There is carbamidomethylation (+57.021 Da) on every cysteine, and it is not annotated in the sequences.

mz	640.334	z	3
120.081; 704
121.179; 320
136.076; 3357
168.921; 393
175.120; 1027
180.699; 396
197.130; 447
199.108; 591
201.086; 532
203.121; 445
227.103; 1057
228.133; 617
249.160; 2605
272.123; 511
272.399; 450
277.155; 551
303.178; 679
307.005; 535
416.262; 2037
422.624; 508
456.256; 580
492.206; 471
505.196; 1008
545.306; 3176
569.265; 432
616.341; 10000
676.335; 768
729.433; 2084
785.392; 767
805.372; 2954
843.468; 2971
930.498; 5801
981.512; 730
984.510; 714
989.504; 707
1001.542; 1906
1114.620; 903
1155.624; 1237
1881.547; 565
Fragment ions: 136.08 immonium Y, 175.12 y1+, 201.09 int. EA, 228.13 int. NL, 249.16 a2+, 272.12 int. EAA, 277.16 b2+, 303.18 y2+, 416.26 y3+, 545.31 y4+, 616.34 y5+, 676.34 b7+, 729.43 y6+, 805.37 b8+, 843.47 y7+, 930.50 y8+, 984.51 y9-NH3+, 989.50 b10+, 1001.54 y9+, 1114.62 y10+
Plausible peptides:
1) LYGEAAAELASNLAELQR [99%]
Modified residues: none
Molecular formula: C83H135N23O29
Theoretical neutral mass: 1917.9796 Da
Intensity explained: 79%
Precursor neutral mass: 1917.980 Da

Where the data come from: Species in the dataset: Spodoptera frugiperda and Trichoplusia ni. Conditions of this sample: strain: High Five; material: cells; extract: tryptic peptides, high pH reversed-phase prefractionated; method: MaxQuant Andromeda peak list, HCD FTMS. Protein digestion was performed with trypsin. Processing: isotope clusters collapsed and converted to charge 1; other peaks left as measured.